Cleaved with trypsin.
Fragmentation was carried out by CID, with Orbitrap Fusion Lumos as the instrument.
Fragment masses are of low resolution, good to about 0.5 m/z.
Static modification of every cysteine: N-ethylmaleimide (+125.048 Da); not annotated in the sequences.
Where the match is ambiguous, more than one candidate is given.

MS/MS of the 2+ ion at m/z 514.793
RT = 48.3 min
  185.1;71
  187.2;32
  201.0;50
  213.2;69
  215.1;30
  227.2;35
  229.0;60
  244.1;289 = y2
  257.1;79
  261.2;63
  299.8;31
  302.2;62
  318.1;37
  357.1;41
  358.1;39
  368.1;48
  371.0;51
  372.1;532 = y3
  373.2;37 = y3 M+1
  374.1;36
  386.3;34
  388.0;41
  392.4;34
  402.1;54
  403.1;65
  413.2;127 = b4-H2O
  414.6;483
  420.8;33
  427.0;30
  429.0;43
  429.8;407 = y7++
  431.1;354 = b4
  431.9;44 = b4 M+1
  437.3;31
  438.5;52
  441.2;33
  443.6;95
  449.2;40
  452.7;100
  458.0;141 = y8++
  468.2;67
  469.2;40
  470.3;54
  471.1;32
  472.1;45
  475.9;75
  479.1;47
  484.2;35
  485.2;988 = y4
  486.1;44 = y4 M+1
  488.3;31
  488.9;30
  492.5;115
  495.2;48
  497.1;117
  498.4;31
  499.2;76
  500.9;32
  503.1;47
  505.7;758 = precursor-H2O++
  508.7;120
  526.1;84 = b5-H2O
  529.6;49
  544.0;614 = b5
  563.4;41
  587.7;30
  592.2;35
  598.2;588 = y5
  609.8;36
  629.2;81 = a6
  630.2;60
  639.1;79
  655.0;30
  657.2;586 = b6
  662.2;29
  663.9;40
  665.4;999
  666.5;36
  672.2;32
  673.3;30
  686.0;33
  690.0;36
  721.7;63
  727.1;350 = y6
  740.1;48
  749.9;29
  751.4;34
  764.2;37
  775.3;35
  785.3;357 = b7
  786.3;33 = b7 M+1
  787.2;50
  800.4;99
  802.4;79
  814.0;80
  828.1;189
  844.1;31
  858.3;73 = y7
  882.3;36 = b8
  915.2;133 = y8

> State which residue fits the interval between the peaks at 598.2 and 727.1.
The gap is 128.9, which matches glutamate (E), residue mass 129.0.

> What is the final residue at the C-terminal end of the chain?
Residue: glutamine (Q).

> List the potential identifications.
IGMEIIKPQ
Chance of being right: 99%
Next best: none in contention

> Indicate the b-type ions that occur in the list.
b4, b5, b6, b7 and b8.